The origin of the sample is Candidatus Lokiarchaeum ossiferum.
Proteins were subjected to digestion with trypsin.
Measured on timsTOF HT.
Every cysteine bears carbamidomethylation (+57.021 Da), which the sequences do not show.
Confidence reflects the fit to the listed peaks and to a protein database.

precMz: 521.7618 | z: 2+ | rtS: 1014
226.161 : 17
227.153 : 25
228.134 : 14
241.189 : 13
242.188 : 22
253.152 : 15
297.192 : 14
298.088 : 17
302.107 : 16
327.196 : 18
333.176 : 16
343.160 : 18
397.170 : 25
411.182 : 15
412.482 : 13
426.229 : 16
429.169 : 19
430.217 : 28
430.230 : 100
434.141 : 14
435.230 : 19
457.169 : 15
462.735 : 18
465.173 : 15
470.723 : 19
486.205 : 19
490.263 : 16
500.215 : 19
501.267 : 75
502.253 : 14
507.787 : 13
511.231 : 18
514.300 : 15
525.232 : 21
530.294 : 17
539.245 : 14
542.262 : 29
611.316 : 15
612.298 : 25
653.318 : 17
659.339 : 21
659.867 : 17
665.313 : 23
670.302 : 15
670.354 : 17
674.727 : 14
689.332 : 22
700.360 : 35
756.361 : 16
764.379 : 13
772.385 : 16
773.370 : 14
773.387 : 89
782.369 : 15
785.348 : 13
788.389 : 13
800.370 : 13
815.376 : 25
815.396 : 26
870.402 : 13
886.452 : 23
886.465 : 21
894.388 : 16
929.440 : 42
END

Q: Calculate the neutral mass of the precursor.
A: 1041.509 Da, where the mass equals 2 times (m/z − 1.00728).

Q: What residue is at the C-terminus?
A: That is aspartate (D).

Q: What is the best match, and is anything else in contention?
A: LNDAQAPKAD
Certainty: 0.99
Close rivals: none found

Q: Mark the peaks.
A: y_4 430.23; y_5 501.27; y_9 929.44; y_7 700.36; b_5 542.26; y_8 815.40; b_4-NH3 397.17; y_6-NH3 612.30; b_5-NH3 525.23; b_3 343.16; y_3 333.18; y_6-H2O 611.32; internal APK 297.19; b_2 228.13

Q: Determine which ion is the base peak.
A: At m/z 430.230: y_4, corresponding to the last 4 residues (PKAD), charge 1+.

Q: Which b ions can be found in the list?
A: b2, b3 and b5.

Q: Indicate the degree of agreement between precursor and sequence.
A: Theory gives m/z 521.7618; the error is then 0.0 ppm.